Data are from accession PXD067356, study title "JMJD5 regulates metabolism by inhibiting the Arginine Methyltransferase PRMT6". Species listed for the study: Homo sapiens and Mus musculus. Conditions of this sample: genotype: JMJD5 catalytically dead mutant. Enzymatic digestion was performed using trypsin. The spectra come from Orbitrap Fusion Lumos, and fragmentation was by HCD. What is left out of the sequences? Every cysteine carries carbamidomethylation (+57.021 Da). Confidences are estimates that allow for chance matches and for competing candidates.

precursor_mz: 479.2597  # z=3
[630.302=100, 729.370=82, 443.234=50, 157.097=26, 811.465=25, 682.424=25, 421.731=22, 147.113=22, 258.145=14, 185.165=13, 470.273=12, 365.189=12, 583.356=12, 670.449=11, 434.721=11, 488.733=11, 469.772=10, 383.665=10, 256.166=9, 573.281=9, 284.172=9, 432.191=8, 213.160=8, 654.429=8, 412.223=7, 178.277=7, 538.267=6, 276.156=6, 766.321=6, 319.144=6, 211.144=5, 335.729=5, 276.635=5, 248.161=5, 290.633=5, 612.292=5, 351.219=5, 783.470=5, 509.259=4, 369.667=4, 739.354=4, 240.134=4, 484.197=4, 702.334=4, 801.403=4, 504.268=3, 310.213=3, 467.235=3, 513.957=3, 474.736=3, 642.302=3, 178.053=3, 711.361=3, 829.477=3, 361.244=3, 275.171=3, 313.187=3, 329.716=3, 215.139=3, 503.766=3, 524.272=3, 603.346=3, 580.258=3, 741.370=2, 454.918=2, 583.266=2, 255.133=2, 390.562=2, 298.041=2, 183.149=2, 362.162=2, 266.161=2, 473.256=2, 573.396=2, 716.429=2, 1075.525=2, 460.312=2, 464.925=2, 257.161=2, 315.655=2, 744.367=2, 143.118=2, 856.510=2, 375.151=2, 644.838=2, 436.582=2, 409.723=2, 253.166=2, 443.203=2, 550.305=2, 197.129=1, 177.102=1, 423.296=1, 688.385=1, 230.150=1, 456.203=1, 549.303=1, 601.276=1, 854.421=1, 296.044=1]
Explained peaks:
147.113,y1 +K
248.161,y2 +T
361.244,y3 +I
460.312,y4 +V
573.396,y5 +L
670.449,y6 +P
335.729,y6²⁺
856.510,y8 +GE
443.203,b4
580.258,b5 +H
290.633,b5²⁺
319.144,b6²⁺ +G
766.321,b7 +E
383.665,b7²⁺
432.191,b8²⁺ +P
488.733,b9²⁺ +L
1075.525,b10 +V
538.267,b10²⁺
230.150,y2-H2O
375.151,b7-NH3²⁺
473.256,precursor-H2O³⁺
Proposed peptide: (+43.01)-GGREHGEPLVITK
P(correct): 35%
Precursor neutral mass: 1434.757 Da